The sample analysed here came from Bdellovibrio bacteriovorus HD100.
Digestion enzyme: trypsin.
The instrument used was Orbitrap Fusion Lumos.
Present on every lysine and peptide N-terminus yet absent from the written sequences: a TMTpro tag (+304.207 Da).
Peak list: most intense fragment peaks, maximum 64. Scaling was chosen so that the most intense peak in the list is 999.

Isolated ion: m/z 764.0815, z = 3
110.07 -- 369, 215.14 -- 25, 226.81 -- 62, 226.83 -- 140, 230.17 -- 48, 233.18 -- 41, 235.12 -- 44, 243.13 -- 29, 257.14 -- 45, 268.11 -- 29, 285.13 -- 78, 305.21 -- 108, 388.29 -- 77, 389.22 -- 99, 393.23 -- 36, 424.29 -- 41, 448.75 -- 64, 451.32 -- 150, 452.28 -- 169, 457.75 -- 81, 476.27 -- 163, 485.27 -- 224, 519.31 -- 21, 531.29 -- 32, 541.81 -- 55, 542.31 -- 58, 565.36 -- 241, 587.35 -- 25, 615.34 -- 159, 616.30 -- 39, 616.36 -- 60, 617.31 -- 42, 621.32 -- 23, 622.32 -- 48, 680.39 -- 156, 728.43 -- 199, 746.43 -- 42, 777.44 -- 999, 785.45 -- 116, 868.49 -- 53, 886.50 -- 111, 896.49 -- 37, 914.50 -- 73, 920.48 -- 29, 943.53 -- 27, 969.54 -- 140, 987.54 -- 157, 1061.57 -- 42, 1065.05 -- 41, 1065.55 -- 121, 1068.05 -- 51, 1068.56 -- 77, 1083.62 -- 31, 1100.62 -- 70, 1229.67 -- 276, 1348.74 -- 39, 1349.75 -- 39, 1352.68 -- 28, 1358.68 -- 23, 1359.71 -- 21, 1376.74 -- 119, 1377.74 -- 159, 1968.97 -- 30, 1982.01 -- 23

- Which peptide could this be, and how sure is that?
  FYLGTTLEFHPDNK
How sure: near certain
Other candidates: none

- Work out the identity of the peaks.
  y1	451.32
y2	565.36
y3	680.39
y4	777.44
y4++	389.22
y5	914.50
y5++	457.75
y6	1061.57
y6++	531.29
b1	452.28
b2	615.34
b3	728.43
b4	785.45
b5	886.50
b6	987.54
b7	1100.62
b8	1229.67
b9	1376.74
y5-H2O	896.49
y5-H2O++	448.75
b5-H2O	868.49
b6-H2O	969.54
a1	424.29
a2	587.35
a9	1348.74
int(TL)	215.14
int(HP)	235.12
int(LE)	243.13
int(FH-CO)	257.14
int(FH)	285.13
immonium H	110.07
intact tag	305.21
a9 isotope	1349.75
b9 isotope	1377.74

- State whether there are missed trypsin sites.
  No missed cleavages.

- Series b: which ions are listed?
  b1, b2, b3, b4, b5, b6, b7, b8 and b9.